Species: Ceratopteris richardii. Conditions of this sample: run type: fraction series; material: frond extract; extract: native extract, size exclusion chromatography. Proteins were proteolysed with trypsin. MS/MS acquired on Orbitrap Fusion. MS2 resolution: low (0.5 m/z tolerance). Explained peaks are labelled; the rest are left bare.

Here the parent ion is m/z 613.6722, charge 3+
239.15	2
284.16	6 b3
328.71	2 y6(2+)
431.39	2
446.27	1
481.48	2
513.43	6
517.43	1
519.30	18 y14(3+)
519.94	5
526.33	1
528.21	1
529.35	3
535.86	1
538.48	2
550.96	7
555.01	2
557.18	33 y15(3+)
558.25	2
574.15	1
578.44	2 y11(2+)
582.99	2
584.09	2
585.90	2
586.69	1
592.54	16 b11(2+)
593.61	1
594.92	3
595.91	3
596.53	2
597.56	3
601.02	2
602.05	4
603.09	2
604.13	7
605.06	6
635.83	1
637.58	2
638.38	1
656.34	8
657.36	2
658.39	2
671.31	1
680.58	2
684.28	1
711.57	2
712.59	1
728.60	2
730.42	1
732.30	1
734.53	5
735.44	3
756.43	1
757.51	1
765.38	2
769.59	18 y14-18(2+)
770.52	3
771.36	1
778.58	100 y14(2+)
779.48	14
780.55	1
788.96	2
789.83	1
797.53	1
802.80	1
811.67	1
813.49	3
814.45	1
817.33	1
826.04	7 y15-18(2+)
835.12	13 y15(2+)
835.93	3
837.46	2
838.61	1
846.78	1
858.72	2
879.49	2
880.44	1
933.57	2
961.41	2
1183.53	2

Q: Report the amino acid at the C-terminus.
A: Lysine (K).

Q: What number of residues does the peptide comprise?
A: A total of 17 residues.

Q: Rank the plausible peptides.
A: GILPFRPDEGTPLPTTK
Chance of being right: 99%
Could also be: none

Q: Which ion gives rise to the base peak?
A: The ion y14(2+) gives the peak at m/z 778.58; it corresponds to the last 14 residues (PFRPDEGTPLPTTK), charge 2+.

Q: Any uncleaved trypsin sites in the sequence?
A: No.